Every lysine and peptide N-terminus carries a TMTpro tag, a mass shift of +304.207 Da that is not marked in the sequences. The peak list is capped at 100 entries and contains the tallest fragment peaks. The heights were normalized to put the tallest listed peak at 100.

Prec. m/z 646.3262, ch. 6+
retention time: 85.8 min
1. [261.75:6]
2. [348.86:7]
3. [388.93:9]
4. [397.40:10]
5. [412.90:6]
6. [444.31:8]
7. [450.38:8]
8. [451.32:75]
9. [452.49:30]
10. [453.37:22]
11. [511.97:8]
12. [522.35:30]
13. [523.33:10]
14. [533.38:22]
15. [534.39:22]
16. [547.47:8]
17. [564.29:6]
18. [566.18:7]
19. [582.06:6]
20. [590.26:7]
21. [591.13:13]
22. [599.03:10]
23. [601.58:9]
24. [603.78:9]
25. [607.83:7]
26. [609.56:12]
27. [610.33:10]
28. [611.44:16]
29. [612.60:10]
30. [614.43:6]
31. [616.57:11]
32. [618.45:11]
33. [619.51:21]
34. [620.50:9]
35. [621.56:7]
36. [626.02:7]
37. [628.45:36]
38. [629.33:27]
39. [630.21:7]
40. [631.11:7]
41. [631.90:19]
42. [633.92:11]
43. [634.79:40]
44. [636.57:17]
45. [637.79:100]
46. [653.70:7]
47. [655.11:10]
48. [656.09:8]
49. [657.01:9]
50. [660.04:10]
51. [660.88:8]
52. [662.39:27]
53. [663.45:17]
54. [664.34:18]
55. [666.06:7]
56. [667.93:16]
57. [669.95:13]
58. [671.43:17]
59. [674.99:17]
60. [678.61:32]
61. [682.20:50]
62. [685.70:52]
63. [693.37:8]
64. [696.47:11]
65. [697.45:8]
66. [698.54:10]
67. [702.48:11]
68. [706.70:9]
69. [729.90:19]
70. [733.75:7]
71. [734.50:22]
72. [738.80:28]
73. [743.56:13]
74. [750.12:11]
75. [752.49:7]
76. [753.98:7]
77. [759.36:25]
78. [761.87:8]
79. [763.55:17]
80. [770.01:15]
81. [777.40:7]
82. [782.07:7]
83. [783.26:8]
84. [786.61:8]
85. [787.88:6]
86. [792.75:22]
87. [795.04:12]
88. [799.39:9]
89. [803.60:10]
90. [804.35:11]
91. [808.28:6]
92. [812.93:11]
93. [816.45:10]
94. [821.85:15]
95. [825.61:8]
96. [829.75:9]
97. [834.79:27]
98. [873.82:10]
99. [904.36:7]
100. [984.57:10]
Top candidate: DIENQYETQITQIEHEVSSSGQEVQSSAK [near certain, 99%]
PTMs: only the fixed ones | Elemental formula: C151[13C]14H264N40[15N]4O62 | Theoretical neutral mass: 3871.9209 Da | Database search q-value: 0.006 | Taxon: Homo sapiens | Order taken from the database: D1-I2, N4-Q5, Y6-V24
What each peak is:
- 451.32: y1
- 522.35: y2
- 452.49: y1 M+1
- 662.39: b3
- 533.38: b2
- 609.56: y3
- 696.47: y4
- 523.33: y2 M+1
- 348.86: y4(2+)
- 904.36: b5
- 412.90: y5(2+)
- 261.75: y2(2+)

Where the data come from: Sample source (organism): Drosophila melanogaster. Streptavidin pull-down of biotinylated proteins from larval brains, on-bead LysC/trypsin digestion, TMTpro labelling, high-pH reversed-phase fractionation; nanoLC C18 on Orbitrap Fusion Lumos, data-dependent SPS-MS3 reporter quantitation. Sample details: material: larval brain; extract: streptavidin pull-down of biotinylated proteins. The proteins had been digested by trypsin. Instrument used: Orbitrap Fusion Lumos. Fragmentation used: CID. The fragment scans are low resolution (about ±0.5 m/z).